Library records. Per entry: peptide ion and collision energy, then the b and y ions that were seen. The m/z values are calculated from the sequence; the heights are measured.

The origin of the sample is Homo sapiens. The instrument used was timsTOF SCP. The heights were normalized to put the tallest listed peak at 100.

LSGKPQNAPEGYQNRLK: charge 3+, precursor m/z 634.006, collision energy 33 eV
757.89:100 (y13++)
850.45:87 (y15++)
709.36:80 (y12++)
1007.53:65 (y8)
439.75:63 (y7++)
398.72:62 (b8++)
386.24:54 (b4)
540.28:53 (b11++)
530.34:49 (y4)
645.33:43 (y11++)
821.94:35 (y14++)
1104.58:34 (y9)
878.48:28 (y7)
725.39:7 (b7)

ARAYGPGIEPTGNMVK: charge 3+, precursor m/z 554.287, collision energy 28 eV
746.39:100 (y7)
673.34:74 (b7)
548.29:70 (y5)
337.17:63 (b7++)
373.70:59 (y7++)
393.72:58 (b8++)
786.43:58 (b8)
875.43:53 (y8)
649.33:51 (y6)
519.27:42 (b5)
491.26:34 (y4)
462.25:30 (b4)
377.22:25 (y3)
915.47:22 (b9)
717.36:5 (y14++)

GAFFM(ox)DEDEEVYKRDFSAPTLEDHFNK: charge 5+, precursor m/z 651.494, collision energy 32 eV
395.18:100 (y6++)
550.77:86 (y9++)
586.29:73 (y10++)
545.28:54 (y4)
261.16:53 (y2)
451.72:51 (y7++)
660.31:48 (y5)
570.24:40 (b5)
1100.54:39 (y9)
902.44:33 (y7)
789.35:32 (y6)
814.31:31 (b7)
1342.61:23 (y22++)
789.33:7 (b13++)

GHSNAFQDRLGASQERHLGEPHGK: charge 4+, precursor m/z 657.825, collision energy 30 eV
438.25:100 (y4)
624.31:81 (y6)
282.12:80 (b3)
627.80:72 (b12++)
592.28:56 (b11++)
341.19:55 (y3)
467.20:53 (b5)
1096.02:45 (b20++)
874.45:39 (y8)
742.33:37 (b7)

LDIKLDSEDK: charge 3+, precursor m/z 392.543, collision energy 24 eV
478.21:100 (y4)
706.33:82 (y6)
593.24:62 (y5)
391.18:55 (y3)
417.71:47 (y7++)
470.30:44 (b4)
474.26:41 (y8++)
342.20:33 (b3)
531.77:32 (y9++)
698.41:28 (b6)
229.12:27 (b2)
262.14:26 (y2)
834.42:20 (y7)
1029.51:17 (b9)

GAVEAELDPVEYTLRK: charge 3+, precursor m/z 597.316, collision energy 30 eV
503.29:100 (y8++)
416.30:84 (y3)
517.35:78 (y4)
781.91:76 (y13++)
560.80:73 (y9++)
809.45:69 (y6)
831.44:60 (y14++)
680.41:59 (y5)
717.39:59 (y12++)
681.87:54 (y11++)
557.26:47 (b6)
670.34:39 (b7)
357.18:32 (b4)
617.35:32 (y10++)
908.52:31 (y7)
1120.60:28 (y9)
1233.68:25 (y10)
1005.57:23 (y8)

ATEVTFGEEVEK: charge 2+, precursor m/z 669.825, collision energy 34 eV
147.11:100 (y1)
276.16:90 (y2)
502.25:83 (b5)
649.32:83 (b6)
837.40:82 (y7)
633.31:71 (y5)
690.33:61 (y6)
375.22:60 (y3)
401.20:54 (b4)
938.45:51 (y8)
964.43:49 (b9)
302.13:45 (b3)
1037.52:39 (y9)
1063.49:38 (b10)
504.27:29 (y4)
1166.56:25 (y10)
1267.61:25 (y11)